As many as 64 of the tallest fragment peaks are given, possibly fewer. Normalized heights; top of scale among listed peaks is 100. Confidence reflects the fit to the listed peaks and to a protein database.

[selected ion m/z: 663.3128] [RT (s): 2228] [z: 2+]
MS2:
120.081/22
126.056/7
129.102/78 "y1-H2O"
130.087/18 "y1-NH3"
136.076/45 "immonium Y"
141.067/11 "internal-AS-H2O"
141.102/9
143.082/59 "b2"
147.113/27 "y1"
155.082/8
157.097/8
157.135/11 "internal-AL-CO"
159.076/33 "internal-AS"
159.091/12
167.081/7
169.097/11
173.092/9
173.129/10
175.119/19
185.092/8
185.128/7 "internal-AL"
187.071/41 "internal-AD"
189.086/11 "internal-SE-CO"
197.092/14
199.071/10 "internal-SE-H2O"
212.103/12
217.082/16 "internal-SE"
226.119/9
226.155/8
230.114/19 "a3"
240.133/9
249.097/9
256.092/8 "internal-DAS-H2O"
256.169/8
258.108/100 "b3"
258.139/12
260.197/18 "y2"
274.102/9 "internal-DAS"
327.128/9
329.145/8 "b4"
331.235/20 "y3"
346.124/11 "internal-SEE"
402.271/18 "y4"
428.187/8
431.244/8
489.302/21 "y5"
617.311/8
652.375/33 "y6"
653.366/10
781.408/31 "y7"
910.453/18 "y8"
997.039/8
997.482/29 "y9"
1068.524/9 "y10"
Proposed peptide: AADASEEYSAALK, probability 99%
Mods: none; Calculated monoisotopic mass: 1324.6147 Da; Mass error: -2.7 ppm; Explained intensity: 73%; Backbone bonds with an ion: 11 of 12; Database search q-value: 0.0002; Neutral mass: 1324.611 Da

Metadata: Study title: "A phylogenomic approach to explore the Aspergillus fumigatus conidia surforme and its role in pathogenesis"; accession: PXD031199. The sample: material: conidial surface peptides (trypsin shaving); medium: potato dextrose agar. Digestion was done with trypsin. MS instrument: Q Exactive HF.